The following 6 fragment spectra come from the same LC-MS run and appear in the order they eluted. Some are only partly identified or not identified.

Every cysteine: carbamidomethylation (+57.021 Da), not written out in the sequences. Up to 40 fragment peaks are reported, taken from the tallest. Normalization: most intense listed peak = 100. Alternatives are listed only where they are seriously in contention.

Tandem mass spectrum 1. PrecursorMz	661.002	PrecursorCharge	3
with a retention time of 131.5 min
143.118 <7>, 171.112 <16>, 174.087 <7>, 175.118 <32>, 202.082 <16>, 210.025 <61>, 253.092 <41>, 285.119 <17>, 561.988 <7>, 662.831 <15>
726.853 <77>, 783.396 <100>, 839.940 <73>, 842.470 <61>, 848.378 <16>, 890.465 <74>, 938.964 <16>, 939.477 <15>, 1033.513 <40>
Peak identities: y1 +R = 175.12, y11++ = 662.83, y12++ +Q = 726.85, y13++ +I = 783.40, y14++ +L = 839.94, y15++ +T = 890.47, b2 +NS = 202.08, b3-H2O = 285.12, a2 = 174.09
Top hit: NSTLIQTDRFALSETER
Reliability: 0.90
Theoretical neutral mass: 1979.9912 Da; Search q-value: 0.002; Protein: NADH-quinone oxidoreductase subunit E (nuoE, Q88FH4); Protein positions: 2-18; Observed mass: 1979.984 Da

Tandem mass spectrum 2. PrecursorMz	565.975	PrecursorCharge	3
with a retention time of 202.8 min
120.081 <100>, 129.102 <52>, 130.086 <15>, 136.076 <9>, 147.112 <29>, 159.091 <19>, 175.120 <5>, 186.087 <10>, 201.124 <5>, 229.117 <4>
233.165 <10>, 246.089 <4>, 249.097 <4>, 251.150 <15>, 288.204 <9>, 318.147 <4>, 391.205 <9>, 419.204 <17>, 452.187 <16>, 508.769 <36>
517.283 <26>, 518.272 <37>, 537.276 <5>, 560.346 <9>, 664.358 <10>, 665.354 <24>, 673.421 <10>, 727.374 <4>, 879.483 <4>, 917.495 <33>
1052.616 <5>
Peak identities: no ion series assigned
Top hit: unidentified
Observed mass: 1694.903 Da

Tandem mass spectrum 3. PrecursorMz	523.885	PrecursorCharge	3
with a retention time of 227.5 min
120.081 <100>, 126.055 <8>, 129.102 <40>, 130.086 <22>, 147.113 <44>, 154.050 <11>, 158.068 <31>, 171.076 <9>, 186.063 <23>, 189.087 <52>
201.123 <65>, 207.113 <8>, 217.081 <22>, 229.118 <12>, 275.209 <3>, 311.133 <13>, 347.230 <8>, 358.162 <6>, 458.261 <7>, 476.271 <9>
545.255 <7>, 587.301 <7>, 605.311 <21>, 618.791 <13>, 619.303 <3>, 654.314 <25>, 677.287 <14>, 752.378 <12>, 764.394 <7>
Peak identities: no ion series assigned
Top hit: unidentified
Observed mass: 1568.633 Da

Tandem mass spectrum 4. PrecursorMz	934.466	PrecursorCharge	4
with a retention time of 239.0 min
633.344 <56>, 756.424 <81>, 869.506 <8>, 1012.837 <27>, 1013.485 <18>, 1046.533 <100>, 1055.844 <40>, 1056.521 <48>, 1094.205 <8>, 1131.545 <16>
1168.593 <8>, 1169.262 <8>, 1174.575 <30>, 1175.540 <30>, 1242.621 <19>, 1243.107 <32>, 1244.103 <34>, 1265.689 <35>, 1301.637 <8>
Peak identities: no ion series assigned
Top hit: unidentified
Observed mass: 3733.835 Da

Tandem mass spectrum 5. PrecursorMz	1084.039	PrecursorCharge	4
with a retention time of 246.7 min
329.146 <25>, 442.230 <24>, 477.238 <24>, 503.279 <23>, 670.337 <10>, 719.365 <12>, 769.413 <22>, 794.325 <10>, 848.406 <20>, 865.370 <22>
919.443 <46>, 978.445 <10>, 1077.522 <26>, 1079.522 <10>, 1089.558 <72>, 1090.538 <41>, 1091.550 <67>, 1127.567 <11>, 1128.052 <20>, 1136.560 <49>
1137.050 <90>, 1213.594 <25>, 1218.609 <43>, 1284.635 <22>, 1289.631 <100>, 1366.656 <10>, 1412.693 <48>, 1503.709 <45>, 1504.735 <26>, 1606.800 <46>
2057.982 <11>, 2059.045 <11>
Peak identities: no ion series assigned
Top hit: unknown
Observed mass: 4332.127 Da

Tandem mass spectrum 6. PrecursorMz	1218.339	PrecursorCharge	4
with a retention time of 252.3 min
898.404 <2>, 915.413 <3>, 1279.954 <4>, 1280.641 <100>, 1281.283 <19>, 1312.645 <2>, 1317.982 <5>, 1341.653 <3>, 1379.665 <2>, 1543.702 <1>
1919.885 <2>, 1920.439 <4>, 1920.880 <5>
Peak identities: no ion series assigned
Top hit: unknown
Observed mass: 4869.327 Da

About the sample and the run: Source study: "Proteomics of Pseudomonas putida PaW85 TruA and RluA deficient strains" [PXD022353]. Sample origin: Pseudomonas putida KT2440. The digesting enzyme was trypsin. The instrument was LTQ Orbitrap XL.